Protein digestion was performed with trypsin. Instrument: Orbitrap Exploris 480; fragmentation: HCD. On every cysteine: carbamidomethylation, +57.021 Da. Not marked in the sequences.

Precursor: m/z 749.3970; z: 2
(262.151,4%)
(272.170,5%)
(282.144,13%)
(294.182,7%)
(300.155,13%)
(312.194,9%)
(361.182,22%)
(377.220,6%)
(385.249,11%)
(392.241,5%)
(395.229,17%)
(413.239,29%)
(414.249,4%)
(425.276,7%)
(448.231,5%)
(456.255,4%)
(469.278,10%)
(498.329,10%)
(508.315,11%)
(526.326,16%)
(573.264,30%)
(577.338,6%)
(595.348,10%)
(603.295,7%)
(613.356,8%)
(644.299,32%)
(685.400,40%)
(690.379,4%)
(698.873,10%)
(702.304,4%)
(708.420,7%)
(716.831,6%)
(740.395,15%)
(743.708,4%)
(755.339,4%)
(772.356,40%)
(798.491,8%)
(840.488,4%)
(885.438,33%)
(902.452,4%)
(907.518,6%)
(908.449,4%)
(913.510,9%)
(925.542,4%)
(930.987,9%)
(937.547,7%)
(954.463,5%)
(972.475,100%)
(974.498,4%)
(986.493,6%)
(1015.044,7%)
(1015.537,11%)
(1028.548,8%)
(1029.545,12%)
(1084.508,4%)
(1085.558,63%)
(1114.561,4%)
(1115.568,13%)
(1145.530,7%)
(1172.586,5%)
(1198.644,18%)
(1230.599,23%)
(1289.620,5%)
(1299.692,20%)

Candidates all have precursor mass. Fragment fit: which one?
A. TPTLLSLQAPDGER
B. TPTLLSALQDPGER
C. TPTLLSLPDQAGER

A. Count the b and y ions that match: 15 for A, 13 for B and 12 for C.

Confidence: secure
Fragment matches: 361.182: y3, 573.264: y5, 644.299: y6, 772.356: y7, 885.438: y8, 972.475: y9, 1085.558: y10, 1198.644: y11, 1299.692: y12, 698.873: y13++, 300.155: b3, 413.239: b4, 526.326: b5, 613.356: b6, 925.542: b9, 755.339: y7-NH3, 954.463: y9-H2O, 282.144: b3-H2O, 395.229: b4-H2O, 508.315: b5-H2O, 595.348: b6-H2O, 907.518: b9-H2O, 498.329: a5, 740.395: parent-H2O++, 294.182: int(PTL-H2O), 312.194: int(PTL), 425.276: int(PTLL)